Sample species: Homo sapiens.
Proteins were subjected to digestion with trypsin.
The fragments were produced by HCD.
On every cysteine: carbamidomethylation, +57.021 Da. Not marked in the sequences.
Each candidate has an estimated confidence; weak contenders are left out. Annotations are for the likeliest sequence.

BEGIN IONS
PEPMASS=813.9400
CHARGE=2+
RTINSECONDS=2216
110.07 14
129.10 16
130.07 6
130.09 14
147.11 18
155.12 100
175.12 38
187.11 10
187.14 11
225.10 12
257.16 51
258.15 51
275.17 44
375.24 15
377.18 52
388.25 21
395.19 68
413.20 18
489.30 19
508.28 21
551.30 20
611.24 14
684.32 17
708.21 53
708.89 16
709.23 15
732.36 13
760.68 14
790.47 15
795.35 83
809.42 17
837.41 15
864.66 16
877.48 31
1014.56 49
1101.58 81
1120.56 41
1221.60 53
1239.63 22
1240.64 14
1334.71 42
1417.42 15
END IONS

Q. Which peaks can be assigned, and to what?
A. 110.07 = imm H | 129.10 = y1-H2O | 130.09 = y1-NH3 | 147.11 = y1 | 225.10 = internal SH | 257.16 = y2-H2O | 258.15 = y2-NH3 | 275.17 = y2 | 388.25 = y3 | 395.19 = b4-H2O | 413.20 = b4 | 489.30 = y4 | 508.28 = b5-H2O | 551.30 = y10++ | 708.89 = y13++ | 732.36 = b7-H2O | 790.47 = y7 | 809.42 = a8 | 837.41 = b8 | 877.48 = y8 | 1014.56 = y9 | 1101.58 = y10 | 1120.56 = b11-H2O | 1221.60 = b12-H2O | 1239.63 = b12 | 1334.71 = b13-H2O

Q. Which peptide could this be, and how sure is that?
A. [-17.0265]-QVTTISHSSTLTIQK, probability 0.99

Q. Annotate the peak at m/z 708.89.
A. m/z 708.89 is identified as y13++, representing the last 13 residues (TTISHSSTLTIQK), charge 2+.